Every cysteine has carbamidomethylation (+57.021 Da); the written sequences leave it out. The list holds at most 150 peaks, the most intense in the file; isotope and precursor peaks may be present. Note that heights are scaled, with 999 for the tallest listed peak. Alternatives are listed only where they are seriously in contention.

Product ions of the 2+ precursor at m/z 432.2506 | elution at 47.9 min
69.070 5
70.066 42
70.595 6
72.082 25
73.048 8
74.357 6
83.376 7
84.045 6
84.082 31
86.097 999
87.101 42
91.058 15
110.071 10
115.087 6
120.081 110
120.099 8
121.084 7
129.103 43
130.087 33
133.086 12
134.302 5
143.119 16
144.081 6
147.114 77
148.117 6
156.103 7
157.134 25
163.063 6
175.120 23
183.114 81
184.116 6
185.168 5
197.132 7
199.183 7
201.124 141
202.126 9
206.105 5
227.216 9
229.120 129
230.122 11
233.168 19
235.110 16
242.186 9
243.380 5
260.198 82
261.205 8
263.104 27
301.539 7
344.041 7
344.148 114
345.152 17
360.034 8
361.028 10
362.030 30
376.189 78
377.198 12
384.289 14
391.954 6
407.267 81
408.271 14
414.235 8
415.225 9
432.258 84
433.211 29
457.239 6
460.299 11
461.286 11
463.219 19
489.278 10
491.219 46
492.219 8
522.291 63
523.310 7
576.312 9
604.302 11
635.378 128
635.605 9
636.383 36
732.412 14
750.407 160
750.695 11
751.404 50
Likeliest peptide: LDDLFLK
Conf.: 65%
Lower-ranked matches: LDLDFLK, probability 25%
More than one peptide fits the precursor and some of the fragments.
Measured neutral mass: 862.487 Da
Assigned peaks under the best match: 147.114 y1 | 260.198 y2 | 407.267 y3 | 635.378 y5 | 750.407 y6 | 229.120 b2 | 344.148 b3 | 604.302 b5 | 129.103 y1-H2O | 130.087 y1-NH3 | 242.186 y2-H2O | 201.124 a2 | 376.189 internal DLF | 491.219 internal DDLF | 84.082 immonium K-NH3 | 86.097 immonium L/I | 120.081 immonium F | 87.101 immonium L/I iso1 | 121.084 immonium F iso1 | 148.117 y1 iso1 | 202.126 a2 iso1 | 230.122 b2 iso1 | 345.152 b3 iso1 | 408.271 y3 iso1 | 492.219 internal DDLF iso1 | 636.383 y5 iso1 | 751.404 y6 iso1

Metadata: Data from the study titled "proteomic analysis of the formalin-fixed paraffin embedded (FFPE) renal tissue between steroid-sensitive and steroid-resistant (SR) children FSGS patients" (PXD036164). The sample derives from Homo sapiens. Sample details: material: kidney biopsy, formalin-fixed paraffin-embedded; clinical group: focal segmental glomerulosclerosis (children). Digest: trypsin. Mass spectrometer: Q Exactive HF. Fragmentation method: HCD.